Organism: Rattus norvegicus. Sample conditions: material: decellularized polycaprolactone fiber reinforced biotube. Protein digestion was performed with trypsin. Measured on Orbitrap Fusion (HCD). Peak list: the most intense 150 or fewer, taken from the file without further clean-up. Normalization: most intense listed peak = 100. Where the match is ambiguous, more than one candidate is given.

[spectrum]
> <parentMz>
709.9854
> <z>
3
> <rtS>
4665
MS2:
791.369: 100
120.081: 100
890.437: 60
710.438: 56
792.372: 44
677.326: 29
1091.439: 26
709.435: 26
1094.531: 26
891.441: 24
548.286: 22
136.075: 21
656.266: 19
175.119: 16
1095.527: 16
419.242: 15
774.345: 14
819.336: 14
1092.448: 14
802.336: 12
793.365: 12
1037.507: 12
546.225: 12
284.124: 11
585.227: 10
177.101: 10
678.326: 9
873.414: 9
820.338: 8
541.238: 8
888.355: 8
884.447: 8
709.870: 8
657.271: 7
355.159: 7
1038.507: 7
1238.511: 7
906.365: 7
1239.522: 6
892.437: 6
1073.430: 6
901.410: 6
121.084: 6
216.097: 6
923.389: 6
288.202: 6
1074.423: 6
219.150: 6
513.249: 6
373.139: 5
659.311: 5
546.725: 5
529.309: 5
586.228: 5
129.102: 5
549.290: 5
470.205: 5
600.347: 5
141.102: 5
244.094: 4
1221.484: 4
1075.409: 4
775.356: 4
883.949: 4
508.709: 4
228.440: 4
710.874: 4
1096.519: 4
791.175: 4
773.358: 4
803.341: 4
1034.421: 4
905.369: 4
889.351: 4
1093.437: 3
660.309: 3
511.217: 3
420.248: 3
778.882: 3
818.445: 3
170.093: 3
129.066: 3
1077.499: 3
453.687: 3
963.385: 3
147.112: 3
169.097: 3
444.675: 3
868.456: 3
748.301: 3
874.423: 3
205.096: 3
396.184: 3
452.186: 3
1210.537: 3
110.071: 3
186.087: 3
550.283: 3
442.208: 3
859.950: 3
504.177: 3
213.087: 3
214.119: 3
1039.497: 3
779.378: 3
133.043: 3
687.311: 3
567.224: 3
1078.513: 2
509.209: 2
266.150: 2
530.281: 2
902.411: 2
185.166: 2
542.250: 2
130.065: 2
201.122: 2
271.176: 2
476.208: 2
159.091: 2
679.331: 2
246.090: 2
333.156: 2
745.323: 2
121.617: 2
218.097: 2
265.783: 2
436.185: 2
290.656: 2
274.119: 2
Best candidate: APDAWDYSQGFVNEEMIR (confident)
PTMs: none
Molecular formula: C94H134N24O31S
Theoretical neutral mass: 2126.9368 Da
Mass error: -1.1 ppm
Matched intensity: 71%
Bonds covered: 16 of 17
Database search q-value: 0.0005
From protein: NADH-cytochrome b5 reductase 3 (Cyb5r3, P20070)
Location: 242-259
Protein's organism: Rattus norvegicus
Precursor neutral mass: 2126.934 Da
Peak assignments: imm(F) = 120.081, imm(F) isotope = 121.084, imm(Y) = 136.075, a2 = 141.102, imm(W) = 159.091, b2 = 169.097, y1 = 175.119, int. GF-CO = 177.101, int. QG = 186.087, int. GF = 205.096, int. PD = 213.087, int. VN = 214.119, int. SQ = 216.097, int. NE = 244.094, y2-NH3 = 271.176, b3 = 284.124, y2 = 288.202, int. QGF = 333.156, b4 = 355.159, y6^2+ = 396.184, y3 = 419.242, y3 isotope = 420.248, int. YSQG = 436.185, int. PDAW = 470.205, int. NEEM = 504.177, y4-H2O = 530.281, b5 = 541.238, y4 = 548.286, y4 isotope = 549.290, int. PDAWD = 585.227, int. PDAWD isotope = 586.228, b6 = 656.266, b6 isotope = 657.271, y5-H2O = 659.311, y5-H2O isotope = 660.309, y5 = 677.326, y5 isotope = 678.326, y5 2nd isotope = 679.331, y6-H2O = 773.358, y6-NH3 = 774.345, y6 = 791.369, y6 isotope = 792.372, b7 = 819.336, b7 isotope = 820.338, y7-NH3 = 873.414, y7-NH3 isotope = 874.423, b8-H2O = 888.355, b8-H2O isotope = 889.351, y7 = 890.437, y7 isotope = 891.441, y7 2nd isotope = 892.437, b8 = 906.365, b9 = 1034.421, y8 = 1037.507, y8 isotope = 1038.507, b10-H2O = 1073.430, y9-NH3 = 1077.499, b10 = 1091.439, b10 isotope = 1092.448, y9 = 1094.531, y9 isotope = 1095.527, b11-NH3 = 1221.484, b11 = 1238.511, b11 isotope = 1239.522